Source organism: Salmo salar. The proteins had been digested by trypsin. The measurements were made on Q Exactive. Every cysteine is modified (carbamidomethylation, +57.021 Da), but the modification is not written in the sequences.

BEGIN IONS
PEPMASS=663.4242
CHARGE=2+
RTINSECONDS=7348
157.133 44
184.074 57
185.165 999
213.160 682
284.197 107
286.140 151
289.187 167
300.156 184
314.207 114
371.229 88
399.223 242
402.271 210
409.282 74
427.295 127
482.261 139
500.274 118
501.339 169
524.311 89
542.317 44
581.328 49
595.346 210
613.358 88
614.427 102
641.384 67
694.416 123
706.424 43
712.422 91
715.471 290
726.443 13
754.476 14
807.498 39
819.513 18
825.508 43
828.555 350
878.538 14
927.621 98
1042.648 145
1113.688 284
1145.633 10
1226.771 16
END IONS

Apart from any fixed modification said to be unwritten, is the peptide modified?
The answer is no.

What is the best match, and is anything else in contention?
VLADVLTIVIAAK
Assignment confidence: 99%

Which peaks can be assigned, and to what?
185.165 [a2] | 213.160 [b2] | 828.555 [y8] | 715.471 [y7] | 1113.688 [y11] | 399.223 [b4] | 402.271 [y4] | 300.156 [internal LAD] | 501.339 [y5] | 289.187 [y3] | 286.140 [internal ADV] | 1042.648 [y10] | 694.416 [b7-H2O] | 314.207 [internal VLT] | 284.197 [b3] | 614.427 [y6] | 927.621 [y9] | 712.422 [b7] | 371.229 [a4] | 825.508 [b8] | 807.498 [b8-H2O] | 1226.771 [y12]

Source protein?
Hemoglobin subunit beta-1 (HBB1, C0H824), residues 173 to 185 (other genes whose proteins hold it: 2).

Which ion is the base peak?
At m/z 185.165 the ion is a2, which denotes the first 2 residues (VL), charge 1+, minus CO.

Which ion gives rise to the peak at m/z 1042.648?
For m/z 1042.648, the assignment is y10: the last 10 residues (DVLTIVIAAK), charge 1+.